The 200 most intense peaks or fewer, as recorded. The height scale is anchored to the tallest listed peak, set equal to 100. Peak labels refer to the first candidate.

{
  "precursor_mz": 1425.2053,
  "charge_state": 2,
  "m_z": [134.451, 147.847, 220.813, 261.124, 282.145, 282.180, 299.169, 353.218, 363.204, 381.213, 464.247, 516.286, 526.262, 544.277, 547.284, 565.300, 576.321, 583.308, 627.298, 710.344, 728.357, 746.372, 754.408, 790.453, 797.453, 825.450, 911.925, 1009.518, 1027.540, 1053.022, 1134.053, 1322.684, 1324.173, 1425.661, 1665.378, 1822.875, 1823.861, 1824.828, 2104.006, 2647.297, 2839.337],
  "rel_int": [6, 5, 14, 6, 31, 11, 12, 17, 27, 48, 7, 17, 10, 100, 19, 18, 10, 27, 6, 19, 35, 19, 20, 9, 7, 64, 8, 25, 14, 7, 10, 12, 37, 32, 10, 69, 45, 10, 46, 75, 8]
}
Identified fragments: -
Peptide: none found

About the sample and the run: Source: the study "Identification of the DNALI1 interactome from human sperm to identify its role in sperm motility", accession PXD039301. Sample source (organism): Homo sapiens. Sperm lysed in RIPA buffer, immunoprecipitated with anti-DNALI1 or IgG on protein A/G beads, separated by SDS-PAGE, silver stained, in-gel trypsin digested; nanoLC C18 95-min gradient, Orbitrap HCD DDA. Recorded for this sample: material: sperm; treatment: anti-DNALI1 immunoprecipitation; extract: immunoprecipitate, in-gel digest. Digestion protease: trypsin. The spectra were recorded on Orbitrap Fusion. The peak lists were processed by MaxQuant, which moves fragments of known charge to their 1+ m/z.